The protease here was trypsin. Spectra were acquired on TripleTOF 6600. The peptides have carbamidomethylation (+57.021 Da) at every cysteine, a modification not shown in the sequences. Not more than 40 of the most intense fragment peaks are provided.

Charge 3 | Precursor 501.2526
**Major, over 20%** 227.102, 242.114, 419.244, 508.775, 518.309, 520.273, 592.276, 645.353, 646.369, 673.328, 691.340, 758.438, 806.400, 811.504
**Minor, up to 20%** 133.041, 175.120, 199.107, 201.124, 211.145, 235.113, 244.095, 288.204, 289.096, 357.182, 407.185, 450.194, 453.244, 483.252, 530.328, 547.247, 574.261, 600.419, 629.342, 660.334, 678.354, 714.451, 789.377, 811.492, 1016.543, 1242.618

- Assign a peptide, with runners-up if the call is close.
  ASTPEPLCQVMLR, probability 0.99

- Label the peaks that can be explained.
  y1 = 175.120 | internal-TP = 199.107 | internal-PL = 211.145 | internal-PE = 227.102 | b3-H2O = 242.114 | y2 = 288.204 | internal-CQ = 289.096 | b4 = 357.182 | y3 = 419.244 | y8++ = 508.775 | y4 = 518.309 | y5-NH3 = 629.342 | y5 = 646.369 | b7-H2O = 678.354 | y6-NH3 = 789.377 | y6 = 806.400 | y8 = 1016.543 | y10 = 1242.618

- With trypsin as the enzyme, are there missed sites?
  No missed cleavages.

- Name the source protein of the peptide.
  Lactoylglutathione lyase (LOC101504625, A0A1S2XAA5), residues 146 to 158.